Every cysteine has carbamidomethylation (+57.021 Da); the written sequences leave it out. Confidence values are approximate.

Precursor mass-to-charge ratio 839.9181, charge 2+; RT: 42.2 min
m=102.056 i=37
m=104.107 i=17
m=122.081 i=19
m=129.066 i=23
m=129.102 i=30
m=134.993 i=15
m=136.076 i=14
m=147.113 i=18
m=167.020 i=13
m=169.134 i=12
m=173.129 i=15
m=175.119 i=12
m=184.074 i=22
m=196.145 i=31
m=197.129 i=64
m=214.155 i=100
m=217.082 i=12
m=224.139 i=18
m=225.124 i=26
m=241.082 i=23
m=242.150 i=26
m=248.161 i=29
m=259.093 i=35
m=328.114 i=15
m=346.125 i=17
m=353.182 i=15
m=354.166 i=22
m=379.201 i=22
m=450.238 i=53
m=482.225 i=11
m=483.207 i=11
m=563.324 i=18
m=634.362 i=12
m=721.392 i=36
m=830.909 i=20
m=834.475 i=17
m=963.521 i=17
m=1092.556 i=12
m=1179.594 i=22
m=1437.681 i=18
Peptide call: QIEESEEISAIAMTK [99%]
PTMs: none
Molecular formula: C70H119N17O28S
Calculated mass: 1677.8131 Da
Error: +5.1 ppm
Intensity explained: 73%
Identified fragments:
m=102.056 i=37 imm. E
m=104.107 i=17 n/a
m=122.081 i=19 n/a
m=129.066 i=23 n/a
m=129.102 i=30 y(1)-H2O
m=134.993 i=15 n/a
m=136.076 i=14 n/a
m=147.113 i=18 y(1)
m=167.020 i=13 n/a
m=169.134 i=12 n/a
m=173.129 i=15 n/a
m=175.119 i=12 n/a
m=184.074 i=22 n/a
m=196.145 i=31 n/a
m=197.129 i=64 n/a
m=214.155 i=100 a(2)
m=217.082 i=12 ES internal
m=224.139 i=18 b(2)-H2O
m=225.124 i=26 b(2)-NH3
m=241.082 i=23 EE-H2O internal
m=242.150 i=26 b(2)
m=248.161 i=29 y(2)
m=259.093 i=35 EE internal
m=328.114 i=15 EES-H2O internal
m=346.125 i=17 EES internal
m=353.182 i=15 b(3)-H2O
m=354.166 i=22 b(3)-NH3
m=379.201 i=22 y(3)
m=450.238 i=53 y(4)
m=482.225 i=11 b(4)-H2O
m=483.207 i=11 b(4)-NH3
m=563.324 i=18 y(5)
m=634.362 i=12 y(6)
m=721.392 i=36 y(7)
m=830.909 i=20 precursor-H2O++
m=834.475 i=17 y(8)
m=963.521 i=17 y(9)
m=1092.556 i=12 y(10)
m=1179.594 i=22 y(11)
m=1437.681 i=18 y(13)

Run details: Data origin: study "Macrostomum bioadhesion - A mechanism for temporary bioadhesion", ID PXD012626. Sample origin: Macrostomum lignano. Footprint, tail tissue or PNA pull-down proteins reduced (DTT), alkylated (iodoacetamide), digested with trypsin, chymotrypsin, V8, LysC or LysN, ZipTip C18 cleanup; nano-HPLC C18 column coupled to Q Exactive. Protease used: trypsin. The fragmentation method was HCD, and the measurements were made on Q Exactive.